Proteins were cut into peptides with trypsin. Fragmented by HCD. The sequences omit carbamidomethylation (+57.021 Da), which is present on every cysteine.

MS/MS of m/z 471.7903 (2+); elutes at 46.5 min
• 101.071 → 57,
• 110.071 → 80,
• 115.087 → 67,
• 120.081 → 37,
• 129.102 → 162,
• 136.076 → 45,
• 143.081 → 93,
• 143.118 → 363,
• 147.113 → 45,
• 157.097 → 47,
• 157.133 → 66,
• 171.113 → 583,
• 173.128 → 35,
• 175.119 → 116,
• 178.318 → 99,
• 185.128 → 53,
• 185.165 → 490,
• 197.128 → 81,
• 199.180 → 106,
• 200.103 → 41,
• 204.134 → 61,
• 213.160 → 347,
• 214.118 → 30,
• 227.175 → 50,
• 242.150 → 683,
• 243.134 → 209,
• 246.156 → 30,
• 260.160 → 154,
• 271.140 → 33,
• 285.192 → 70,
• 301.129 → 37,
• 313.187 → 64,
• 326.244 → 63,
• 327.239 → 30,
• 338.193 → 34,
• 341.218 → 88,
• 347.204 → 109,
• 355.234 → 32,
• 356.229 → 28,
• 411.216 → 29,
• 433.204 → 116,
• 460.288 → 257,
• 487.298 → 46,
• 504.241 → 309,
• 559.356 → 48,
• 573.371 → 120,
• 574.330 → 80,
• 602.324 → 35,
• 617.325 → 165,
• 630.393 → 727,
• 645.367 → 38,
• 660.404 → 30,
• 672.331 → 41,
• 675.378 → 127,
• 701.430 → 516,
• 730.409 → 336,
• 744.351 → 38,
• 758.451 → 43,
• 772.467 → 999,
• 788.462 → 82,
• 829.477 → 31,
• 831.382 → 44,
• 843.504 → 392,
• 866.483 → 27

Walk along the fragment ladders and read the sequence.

Since the precursor at m/z 471.7903 has charge 2+, its neutral mass is 941.566 Da.

Take water plus a proton (19.018) as the start and read the y series from the C-terminus:
y1 175.119: +156.101 = R
y2 246.156: +71.037 = A
y3 347.204: +101.048 = T
y4 460.288: +113.084 = L/I
y5 573.371: +113.083 = L/I
y6 630.393: +57.022 = G
y7 701.430: +71.037 = A
y8 772.467: +71.037 = A
y9 843.504: +71.037 = A
Subtracting the last y ion from MH+: 99.07 = V

Take a proton (1.007) as the start and read the b series from the N-terminus:
b2 171.113: +170.106 = perhaps A + V, or G + L/I (order unknown)
b3 242.150: +71.037 = A
b4 313.187: +71.037 = A

We match the spectrum to VAAAGLLTAR, calculated mass 941.566 Da. The masses do not tell L from I, so that choice is not read from the ladders.

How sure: confident, 99%
Annotation: 175.119 -> y1; 246.156 -> y2; 347.204 -> y3; 460.288 -> y4; 573.371 -> y5; 630.393 -> y6; 701.430 -> y7; 772.467 -> y8; 843.504 -> y9; 171.113 -> b2; 242.150 -> b3; 313.187 -> b4; 143.118 -> a2; 285.192 -> a4; 115.087 -> int AA-CO; 143.081 -> int AA; 199.180 -> int LL-CO; 200.103 -> int AAG; 214.118 -> int AAA; 227.175 -> int LL; 271.140 -> int AAAG; 355.234 -> int AGLL